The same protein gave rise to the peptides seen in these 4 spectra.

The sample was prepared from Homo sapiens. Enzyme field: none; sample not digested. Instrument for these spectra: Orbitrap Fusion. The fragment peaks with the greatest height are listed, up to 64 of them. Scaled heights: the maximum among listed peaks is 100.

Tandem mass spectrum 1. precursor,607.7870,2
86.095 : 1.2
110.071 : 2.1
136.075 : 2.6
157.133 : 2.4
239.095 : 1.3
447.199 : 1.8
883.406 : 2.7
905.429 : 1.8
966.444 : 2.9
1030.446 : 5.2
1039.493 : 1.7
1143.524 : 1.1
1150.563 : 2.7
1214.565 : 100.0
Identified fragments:
447.20  y4
883.41  y8
1030.45  y9
1143.52  y10
905.43  b8
966.44  y9-CH4SO
157.13  a2
1214.57  precursor
86.10  L/I immonium
110.07  H immonium
136.08  Y immonium
Interpretation: ALM(+15.99)GEHIHYGA
Assignment confidence: 99%
Not ruled out: none

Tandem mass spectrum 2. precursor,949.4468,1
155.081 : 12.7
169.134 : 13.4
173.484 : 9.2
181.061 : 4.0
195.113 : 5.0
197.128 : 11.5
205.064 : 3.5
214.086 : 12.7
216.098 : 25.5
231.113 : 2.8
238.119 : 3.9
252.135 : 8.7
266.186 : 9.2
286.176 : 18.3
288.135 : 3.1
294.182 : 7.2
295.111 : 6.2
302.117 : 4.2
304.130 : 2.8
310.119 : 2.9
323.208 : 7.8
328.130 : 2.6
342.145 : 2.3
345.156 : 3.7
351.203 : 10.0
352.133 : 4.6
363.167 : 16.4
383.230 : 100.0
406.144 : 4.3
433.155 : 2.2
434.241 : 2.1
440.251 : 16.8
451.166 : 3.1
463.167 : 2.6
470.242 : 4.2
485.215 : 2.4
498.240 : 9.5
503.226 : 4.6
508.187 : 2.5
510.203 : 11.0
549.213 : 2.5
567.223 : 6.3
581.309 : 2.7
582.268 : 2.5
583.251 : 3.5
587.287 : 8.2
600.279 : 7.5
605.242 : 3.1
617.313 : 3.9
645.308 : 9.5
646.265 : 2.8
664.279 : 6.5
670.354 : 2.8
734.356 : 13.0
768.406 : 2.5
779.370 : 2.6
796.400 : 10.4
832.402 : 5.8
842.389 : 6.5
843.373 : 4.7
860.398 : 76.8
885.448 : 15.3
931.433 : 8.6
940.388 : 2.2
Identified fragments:
286.18  y3
383.23  y4
440.25  y5
587.29  y6
734.36  y7
216.10  b2
363.17  b3
510.20  b4
567.22  b5
664.28  b6
860.40  b8
670.35  y7-CH4SO
503.23  b5-CH4SO
549.21  b5-H2O
600.28  b6-CH4SO
646.27  b6-H2O
796.40  b8-CH4SO
842.39  b8-H2O
843.37  b8-NH3
832.40  a8
885.45  precursor-CH4SO
931.43  precursor-H2O
155.08  int(GP)
169.13  int(PV-CO)
195.11  int(PP)
197.13  int(PV)
205.06  int(M(+15.99)G)
252.14  int(GPP)
294.18  int(PPV)
295.11  int(FM(+15.99))
302.12  int(M(+15.99)GP)
351.20  int(GPPV)
352.13  int(FM(+15.99)G)
Interpretation: SQFM(+15.99)GPPVA
Assignment confidence: 99%
Not ruled out: none

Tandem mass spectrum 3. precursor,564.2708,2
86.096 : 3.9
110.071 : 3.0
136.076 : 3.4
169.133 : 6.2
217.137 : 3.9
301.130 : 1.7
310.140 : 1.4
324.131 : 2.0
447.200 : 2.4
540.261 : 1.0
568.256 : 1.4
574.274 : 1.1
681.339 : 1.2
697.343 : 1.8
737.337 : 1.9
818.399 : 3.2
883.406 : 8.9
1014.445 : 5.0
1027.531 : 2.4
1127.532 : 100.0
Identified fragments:
310.14  y3
447.20  y4
697.34  y6
883.41  y8
1014.45  y9
568.26  b5
681.34  b6
818.40  b7
217.14  a2
540.26  a5
1127.53  precursor
324.13  int(GEH)
86.10  L/I immonium
110.07  H immonium
136.08  Y immonium
Interpretation: LMGEHIHYGA
Assignment confidence: 99%
Not ruled out: none

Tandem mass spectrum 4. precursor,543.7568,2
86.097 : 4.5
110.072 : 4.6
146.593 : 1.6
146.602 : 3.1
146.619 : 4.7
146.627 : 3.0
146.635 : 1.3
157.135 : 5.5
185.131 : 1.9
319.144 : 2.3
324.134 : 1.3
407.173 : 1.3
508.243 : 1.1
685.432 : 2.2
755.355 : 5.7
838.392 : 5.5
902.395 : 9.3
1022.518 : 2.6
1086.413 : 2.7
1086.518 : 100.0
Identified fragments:
319.14  y2
755.36  y6
902.40  y7
508.24  y8²⁺
185.13  b2
838.39  y7-CH4SO
157.14  a2
1086.52  precursor
324.13  int(GEH)
86.10  L/I immonium
110.07  H immonium
Interpretation: ALM(+15.99)GEHIHY
Assignment confidence: 99%
Not ruled out: none

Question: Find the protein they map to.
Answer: Cbp/p300-interacting transactivator 2 (CITED2, Q99967).

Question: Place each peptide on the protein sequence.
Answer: ALMGEHIHY (50-58), ALMGEHIHYGA (50-60), LMGEHIHYGA (51-60), SQFMGPPVA (96-104).

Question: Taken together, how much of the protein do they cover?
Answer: Coverage 7% (20/270 residues).